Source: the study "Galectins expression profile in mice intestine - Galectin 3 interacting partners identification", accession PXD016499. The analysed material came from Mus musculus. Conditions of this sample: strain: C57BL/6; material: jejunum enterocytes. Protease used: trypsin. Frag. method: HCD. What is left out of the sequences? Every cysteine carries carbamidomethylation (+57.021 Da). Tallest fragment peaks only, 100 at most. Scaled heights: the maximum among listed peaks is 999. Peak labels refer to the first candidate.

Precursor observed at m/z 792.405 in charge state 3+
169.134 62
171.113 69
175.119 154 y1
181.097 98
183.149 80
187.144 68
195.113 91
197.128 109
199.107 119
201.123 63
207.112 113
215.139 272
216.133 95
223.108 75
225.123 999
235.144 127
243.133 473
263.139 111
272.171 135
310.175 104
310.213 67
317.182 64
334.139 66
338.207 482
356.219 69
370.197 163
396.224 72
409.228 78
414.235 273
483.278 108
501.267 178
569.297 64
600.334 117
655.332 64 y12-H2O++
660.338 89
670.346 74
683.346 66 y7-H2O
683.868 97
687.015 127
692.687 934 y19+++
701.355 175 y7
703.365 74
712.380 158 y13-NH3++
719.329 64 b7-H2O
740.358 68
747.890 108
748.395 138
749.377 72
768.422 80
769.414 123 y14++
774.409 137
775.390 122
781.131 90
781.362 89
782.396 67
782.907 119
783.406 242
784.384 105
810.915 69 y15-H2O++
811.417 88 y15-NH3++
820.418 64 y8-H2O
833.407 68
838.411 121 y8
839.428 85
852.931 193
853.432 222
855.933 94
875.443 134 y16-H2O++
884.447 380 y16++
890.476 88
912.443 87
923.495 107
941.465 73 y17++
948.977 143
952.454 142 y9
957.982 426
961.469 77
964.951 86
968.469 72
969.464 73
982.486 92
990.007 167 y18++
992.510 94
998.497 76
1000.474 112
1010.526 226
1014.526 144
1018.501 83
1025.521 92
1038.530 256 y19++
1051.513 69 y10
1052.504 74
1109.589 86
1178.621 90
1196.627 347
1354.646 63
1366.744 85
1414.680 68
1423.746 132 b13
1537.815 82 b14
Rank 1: ADIPPNETPLYLVNHGESGPVR
Match probability: 0.90
PTMs: none
Formula: C105H163N29O34
Share of listed intensity explained: 25%
Protein match: SEC24 homolog D, COPII coat complex component (Sec24d, Q6NXL1)
Location: 341-362